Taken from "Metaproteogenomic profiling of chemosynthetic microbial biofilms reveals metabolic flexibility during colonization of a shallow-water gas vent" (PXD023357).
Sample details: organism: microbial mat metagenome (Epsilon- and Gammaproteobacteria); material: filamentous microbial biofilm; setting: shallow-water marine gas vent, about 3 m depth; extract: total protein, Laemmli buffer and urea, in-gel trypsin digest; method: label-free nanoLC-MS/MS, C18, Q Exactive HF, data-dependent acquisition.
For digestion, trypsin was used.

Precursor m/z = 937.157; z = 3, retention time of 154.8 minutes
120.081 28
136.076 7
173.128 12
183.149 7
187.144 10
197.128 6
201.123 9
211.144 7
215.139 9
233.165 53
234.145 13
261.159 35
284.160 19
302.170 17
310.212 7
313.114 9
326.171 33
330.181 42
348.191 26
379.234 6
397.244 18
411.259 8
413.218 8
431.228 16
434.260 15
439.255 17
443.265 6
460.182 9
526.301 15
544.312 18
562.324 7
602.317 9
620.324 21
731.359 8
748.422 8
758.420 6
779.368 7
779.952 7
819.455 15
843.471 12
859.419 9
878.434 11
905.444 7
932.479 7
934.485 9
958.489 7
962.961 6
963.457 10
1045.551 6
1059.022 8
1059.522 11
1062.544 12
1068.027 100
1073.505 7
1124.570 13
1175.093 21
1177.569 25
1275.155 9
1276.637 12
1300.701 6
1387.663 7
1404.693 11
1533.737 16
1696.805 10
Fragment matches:
- 120.081: imm(F)
- 136.076: imm(Y)
- 173.128: int(SI-CO)
- 183.149: int(LP-CO)
- 187.144: int(IT-CO)
- 197.128: int(IT-H2O)
- 201.123: int(SI)
- 211.144: int(LP)
- 215.139: int(IT)
- 233.165: a2+
- 234.145: y2+
- 261.159: b2+
- 284.160: int(SIT-H2O)
- 302.170: int(SIT)
- 326.171: int(PLD)
- 330.181: b3-H2O+
- 348.191: b3+
- 434.260: y4+
- 439.255: int(LPLD)
- 443.265: b4-H2O+
- 544.312: b5-H2O+
- 562.324: b5+
- 602.317: y6-H2O+
- 620.324: y6+
- 731.359: int(PLDLYE)
- 748.422: y7+
- 819.455: y8+
- 905.444: y16++
- 934.485: y9+
- 962.961: y17++
- 963.457: y17++ 13C
- 1059.022: y19-H2O++
- 1059.522: y19-NH3++
- 1062.544: y10+
- 1068.027: y19++
- 1124.570: y20++
- 1175.093: y21++
- 1177.569: y11+
- 1275.155: y23++
- 1276.637: y12+
- 1387.663: y13-NH3+
- 1404.693: y13+
- 1533.737: y14+
- 1696.805: y15+
Likeliest peptide: IFSITLPLDLYEQVDQDAKGESISK (confident, 99%)
Molecular formula: C126H201N29O43; Theoretical neutral mass: 2808.4433 Da; Bonds covered: 19 of 24; Residues the ladder does not order: I1-F2, P7-L8, G20-E21, S22-I23, S24-K25